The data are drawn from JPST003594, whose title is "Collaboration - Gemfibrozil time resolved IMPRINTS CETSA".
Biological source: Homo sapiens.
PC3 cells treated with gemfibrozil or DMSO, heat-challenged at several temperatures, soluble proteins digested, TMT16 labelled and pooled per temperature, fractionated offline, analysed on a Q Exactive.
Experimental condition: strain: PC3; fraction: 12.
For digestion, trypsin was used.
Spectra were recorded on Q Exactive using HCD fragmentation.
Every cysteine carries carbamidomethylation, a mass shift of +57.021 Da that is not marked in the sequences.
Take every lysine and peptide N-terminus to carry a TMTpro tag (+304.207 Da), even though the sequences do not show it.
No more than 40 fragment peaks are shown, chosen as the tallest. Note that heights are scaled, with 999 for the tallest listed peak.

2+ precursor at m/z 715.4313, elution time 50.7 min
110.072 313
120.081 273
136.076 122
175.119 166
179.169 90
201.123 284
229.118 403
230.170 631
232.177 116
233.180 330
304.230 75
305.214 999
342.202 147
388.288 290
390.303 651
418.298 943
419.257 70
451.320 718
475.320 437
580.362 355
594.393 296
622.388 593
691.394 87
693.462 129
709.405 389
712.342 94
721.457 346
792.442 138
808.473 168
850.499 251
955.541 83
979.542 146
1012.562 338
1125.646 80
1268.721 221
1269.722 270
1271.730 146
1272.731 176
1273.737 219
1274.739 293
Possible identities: {"LVFGEEK": 0.85}
PTMs: only the fixed ones; Elemental formula: C54[13C]14H110N10[15N]4O18; Calculated mass: 1428.8474 Da; Error: +0.5 ppm; Bonds covered: 4 of 6; Source protein: Nuclear factor of activated T-cells, cytoplasmic 4 (NFATC4, Q14934); Residues: 15-21; Order not shown by the fragments: V2-G4
Fragment assignments:
110.072 313 unknown
120.081 273 imm F
136.076 122 unknown
175.119 166 unknown
179.169 90 unknown
201.123 284 unknown
229.118 403 unknown
230.170 631 unknown
232.177 116 unknown
233.180 330 unknown
304.230 75 unknown
305.214 999 intact tag
342.202 147 unknown
388.288 290 unknown
390.303 651 a1
418.298 943 b1
419.257 70 unknown
451.320 718 y1
475.320 437 unknown
580.362 355 y2
594.393 296 unknown
622.388 593 unknown
691.394 87 y3-H2O
693.462 129 a4
709.405 389 y3
712.342 94 unknown
721.457 346 b4
792.442 138 unknown
808.473 168 unknown
850.499 251 b5
955.541 83 unknown
979.542 146 b6
1012.562 338 y6
1125.646 80 unknown
1268.721 221 unknown
1269.722 270 unknown
1271.730 146 unknown
1272.731 176 unknown
1273.737 219 unknown
1274.739 293 unknown